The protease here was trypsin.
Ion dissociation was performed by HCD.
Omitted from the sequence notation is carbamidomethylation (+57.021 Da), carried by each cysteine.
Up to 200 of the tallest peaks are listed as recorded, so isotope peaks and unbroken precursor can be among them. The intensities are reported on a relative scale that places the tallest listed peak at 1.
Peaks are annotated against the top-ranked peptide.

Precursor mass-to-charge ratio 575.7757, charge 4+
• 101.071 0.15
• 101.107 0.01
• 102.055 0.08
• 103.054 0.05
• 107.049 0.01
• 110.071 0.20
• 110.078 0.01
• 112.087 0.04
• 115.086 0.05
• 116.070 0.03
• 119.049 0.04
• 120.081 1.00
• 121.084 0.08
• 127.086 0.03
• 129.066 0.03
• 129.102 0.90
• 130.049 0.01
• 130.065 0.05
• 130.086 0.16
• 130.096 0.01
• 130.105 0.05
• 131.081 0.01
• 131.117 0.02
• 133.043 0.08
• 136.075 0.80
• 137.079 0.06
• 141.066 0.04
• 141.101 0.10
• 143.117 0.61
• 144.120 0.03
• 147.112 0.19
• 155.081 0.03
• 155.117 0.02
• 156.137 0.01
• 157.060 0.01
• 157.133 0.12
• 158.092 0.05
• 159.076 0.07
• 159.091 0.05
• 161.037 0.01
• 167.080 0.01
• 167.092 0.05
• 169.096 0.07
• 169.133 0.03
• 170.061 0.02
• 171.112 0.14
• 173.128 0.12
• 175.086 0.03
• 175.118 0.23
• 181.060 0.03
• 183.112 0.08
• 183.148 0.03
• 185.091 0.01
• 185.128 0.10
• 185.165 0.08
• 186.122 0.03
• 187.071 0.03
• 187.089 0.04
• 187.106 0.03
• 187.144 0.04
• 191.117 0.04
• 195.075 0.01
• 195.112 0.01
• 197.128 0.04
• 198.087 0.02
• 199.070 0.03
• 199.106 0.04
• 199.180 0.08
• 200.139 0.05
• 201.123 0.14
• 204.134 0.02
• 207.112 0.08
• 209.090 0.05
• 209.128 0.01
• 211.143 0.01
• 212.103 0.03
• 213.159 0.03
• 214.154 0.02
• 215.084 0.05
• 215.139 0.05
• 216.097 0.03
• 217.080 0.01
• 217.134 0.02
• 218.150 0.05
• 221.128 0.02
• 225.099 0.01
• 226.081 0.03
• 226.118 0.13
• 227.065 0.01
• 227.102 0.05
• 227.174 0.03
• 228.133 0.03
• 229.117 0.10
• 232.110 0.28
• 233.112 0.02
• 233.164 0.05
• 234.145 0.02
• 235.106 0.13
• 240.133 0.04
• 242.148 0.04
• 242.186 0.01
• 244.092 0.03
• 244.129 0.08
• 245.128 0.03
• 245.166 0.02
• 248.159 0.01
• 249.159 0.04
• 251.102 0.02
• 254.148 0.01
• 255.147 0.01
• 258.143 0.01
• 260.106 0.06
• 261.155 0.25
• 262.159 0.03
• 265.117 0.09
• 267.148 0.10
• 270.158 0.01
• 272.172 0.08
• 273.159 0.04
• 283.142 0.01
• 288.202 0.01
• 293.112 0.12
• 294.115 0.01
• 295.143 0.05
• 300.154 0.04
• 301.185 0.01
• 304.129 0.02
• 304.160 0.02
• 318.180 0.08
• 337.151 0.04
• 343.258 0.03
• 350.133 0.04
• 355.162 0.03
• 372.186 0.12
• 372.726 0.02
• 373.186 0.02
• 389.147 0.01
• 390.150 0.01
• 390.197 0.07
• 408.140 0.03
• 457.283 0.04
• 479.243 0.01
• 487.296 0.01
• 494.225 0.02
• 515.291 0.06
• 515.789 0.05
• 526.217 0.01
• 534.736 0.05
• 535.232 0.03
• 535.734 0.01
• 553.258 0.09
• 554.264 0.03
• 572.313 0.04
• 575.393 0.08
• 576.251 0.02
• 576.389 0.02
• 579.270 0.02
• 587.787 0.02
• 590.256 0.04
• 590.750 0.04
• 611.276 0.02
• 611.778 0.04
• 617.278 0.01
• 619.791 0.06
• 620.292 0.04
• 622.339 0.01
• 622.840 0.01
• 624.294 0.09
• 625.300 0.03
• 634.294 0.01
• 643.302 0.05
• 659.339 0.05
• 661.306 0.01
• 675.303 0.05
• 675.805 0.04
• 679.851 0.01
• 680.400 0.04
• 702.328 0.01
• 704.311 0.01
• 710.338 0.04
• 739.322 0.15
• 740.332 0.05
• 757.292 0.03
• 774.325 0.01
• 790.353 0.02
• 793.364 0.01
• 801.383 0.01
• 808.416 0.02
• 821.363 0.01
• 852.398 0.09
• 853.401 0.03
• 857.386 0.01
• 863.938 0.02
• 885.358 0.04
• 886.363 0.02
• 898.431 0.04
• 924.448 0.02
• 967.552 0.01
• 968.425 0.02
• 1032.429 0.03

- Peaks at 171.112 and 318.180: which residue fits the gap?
  The gap is 147.068, which matches phenylalanine (F), residue mass 147.068.

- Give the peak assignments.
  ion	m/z
imm. Q	101.071
imm. K	101.107
imm. E	102.055
imm. H	110.071
imm. R-NH3	112.087
imm. F	120.081
imm. F M+1	121.084
y1-H2O	129.102
y1-NH3	130.086
y2²⁺	131.081
imm. Y	136.075
imm. Y M+1	137.079
a2	143.117
a2 M+1	144.120
y1	147.112
int DA-CO	159.076
b2	171.112
int VL-CO	185.165
int DA	187.071
y3-NH3²⁺	187.089
int QV-CO	200.139
int LD-CO	201.123
int FS-CO	207.112
int VL	213.159
int EN-CO	216.097
int SH	225.099
int EN-H2O	226.081
int QV	228.133
int LD	229.117
int FS	235.106
int EN	244.092
y2-NH3	244.129
y2	261.155
y2 M+1	262.159
int YE-CO	265.117
int FF-CO	267.148
int YE	293.112
int YE M+1	294.115
int FF	295.143
int LDA	300.154
b3	318.180
int DAY	350.133
y3-H2O	372.186
y3-H2O M+1	373.186
y3	390.197
y4	553.258
y4 M+1	554.264
b10²⁺	611.276
y5	624.294
y5 M+1	625.300
b11²⁺	675.303
b11²⁺ M+1	675.805
y6	739.322
y7	852.398
y7 M+1	853.401

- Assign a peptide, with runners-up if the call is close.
  GIFFSHRDM(ox)NQVLDAYENK
Match probability: 99%
Other candidates: none

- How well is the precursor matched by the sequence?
  The calculated m/z equals 575.7746; accordingly, the error equals +2.0 ppm.

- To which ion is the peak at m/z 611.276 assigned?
  Peak m/z 611.276 -> b10²⁺: the first 10 residues (GIFFSHRDMN), charge 2+.

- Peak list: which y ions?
  y1, y2, y3, y4, y5, y6 and y7.